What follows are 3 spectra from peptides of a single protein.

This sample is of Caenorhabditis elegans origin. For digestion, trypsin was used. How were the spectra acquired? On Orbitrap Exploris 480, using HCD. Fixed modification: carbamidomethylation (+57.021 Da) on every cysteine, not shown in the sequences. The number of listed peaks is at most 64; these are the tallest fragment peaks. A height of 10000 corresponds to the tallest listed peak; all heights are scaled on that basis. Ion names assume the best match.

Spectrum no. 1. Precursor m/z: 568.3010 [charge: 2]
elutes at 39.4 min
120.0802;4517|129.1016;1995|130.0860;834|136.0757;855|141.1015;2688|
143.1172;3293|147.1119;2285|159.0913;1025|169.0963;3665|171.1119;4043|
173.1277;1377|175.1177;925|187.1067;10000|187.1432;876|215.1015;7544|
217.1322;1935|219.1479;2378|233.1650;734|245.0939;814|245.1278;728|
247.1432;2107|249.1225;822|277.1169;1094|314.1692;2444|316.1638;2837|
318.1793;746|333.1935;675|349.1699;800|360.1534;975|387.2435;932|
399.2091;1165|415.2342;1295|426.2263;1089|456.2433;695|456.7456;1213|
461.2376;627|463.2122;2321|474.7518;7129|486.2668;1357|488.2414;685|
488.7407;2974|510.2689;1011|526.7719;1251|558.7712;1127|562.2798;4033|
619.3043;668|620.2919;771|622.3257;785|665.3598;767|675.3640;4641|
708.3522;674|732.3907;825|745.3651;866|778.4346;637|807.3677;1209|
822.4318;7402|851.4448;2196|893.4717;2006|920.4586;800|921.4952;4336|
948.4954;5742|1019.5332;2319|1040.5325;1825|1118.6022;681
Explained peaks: [(120.08, "immonium F"), (129.10, "y1-H2O"), (130.09, "y1-NH3"), (147.11, "y1"), (187.11, "a2"), (215.10, "b2"), (314.17, "b3"), (349.17, "y3"), (461.24, "b4"), (463.21, "y4"), (562.28, "y5"), (675.36, "y6"), (822.43, "y7"), (921.50, "y8")]
Suggested sequence: DVVFIVNSDK
ID confidence: near certain, 99%

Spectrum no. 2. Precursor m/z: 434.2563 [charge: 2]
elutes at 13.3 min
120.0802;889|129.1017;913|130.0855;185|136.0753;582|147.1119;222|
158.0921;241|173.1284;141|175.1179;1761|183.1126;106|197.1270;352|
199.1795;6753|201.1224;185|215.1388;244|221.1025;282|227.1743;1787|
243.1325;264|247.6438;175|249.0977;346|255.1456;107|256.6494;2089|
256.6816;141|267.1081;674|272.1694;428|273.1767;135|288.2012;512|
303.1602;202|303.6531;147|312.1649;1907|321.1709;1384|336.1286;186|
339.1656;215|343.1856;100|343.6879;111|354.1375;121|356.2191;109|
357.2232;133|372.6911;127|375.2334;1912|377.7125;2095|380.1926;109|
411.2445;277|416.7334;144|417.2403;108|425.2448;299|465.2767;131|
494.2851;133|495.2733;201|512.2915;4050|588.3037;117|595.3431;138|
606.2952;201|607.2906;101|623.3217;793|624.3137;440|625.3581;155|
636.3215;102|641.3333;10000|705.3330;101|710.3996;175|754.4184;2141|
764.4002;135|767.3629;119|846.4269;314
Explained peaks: [(158.09, "y1-NH3"), (173.13, "internal SI-CO"), (175.12, "y1"), (183.11, "internal SI-H2O"), (199.18, "a2"), (201.12, "internal SI"), (215.14, "internal IE-CO"), (227.17, "b2"), (243.13, "internal IE"), (247.64, "y4-H2O²⁺"), (249.10, "internal EH-H2O"), (256.65, "y4²⁺"), (267.11, "internal EH"), (288.20, "y2"), (312.16, "y5-H2O²⁺"), (321.17, "y5²⁺"), (336.13, "internal EHS-H2O"), (354.14, "internal EHS"), (356.22, "b3"), (357.22, "y3-H2O"), (375.23, "y3"), (377.71, "y6²⁺"), (380.19, "internal IEH"), (425.24, "prec-H2O²⁺"), (494.29, "y4-H2O"), (512.29, "y4"), (623.32, "y5-H2O"), (641.33, "y5"), (754.42, "y6")]
Suggested sequence: LIEHSIR
ID confidence: near certain, 99%

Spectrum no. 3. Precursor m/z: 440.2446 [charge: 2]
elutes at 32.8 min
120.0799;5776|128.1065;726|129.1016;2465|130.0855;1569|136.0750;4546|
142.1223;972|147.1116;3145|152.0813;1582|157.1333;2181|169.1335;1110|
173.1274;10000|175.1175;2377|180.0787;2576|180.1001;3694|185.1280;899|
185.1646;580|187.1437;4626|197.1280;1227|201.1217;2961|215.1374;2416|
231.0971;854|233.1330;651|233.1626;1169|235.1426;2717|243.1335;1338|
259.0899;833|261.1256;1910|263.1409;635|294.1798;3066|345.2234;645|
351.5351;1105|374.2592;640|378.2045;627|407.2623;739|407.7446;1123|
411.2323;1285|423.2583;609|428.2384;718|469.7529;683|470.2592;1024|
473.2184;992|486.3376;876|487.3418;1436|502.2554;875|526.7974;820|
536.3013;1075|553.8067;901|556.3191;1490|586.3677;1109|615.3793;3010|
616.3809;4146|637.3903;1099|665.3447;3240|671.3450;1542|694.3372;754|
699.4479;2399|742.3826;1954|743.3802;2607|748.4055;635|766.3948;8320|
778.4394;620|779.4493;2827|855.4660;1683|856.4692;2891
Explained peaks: [(120.08, "immonium F"), (129.10, "y1-H2O"), (130.09, "y1-NH3"), (147.11, "y1"), (187.14, "a2"), (197.13, "b2-H2O"), (215.14, "b2"), (294.18, "y2"), (407.26, "y3"), (473.22, "b4"), (536.30, "y4"), (665.34, "y5"), (766.39, "y6")]
Suggested sequence: ITEELFK
ID confidence: near certain, 99%

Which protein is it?
Xpo1 domain-containing protein (tsr-1, A0A3P6NNQ0).

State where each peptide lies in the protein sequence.
ITEELFK (212-218), DVVFIVNSDK (273-282), LIEHSIR (569-575).

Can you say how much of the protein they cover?
The peptides include 24 of the 829 residues of the protein (3%).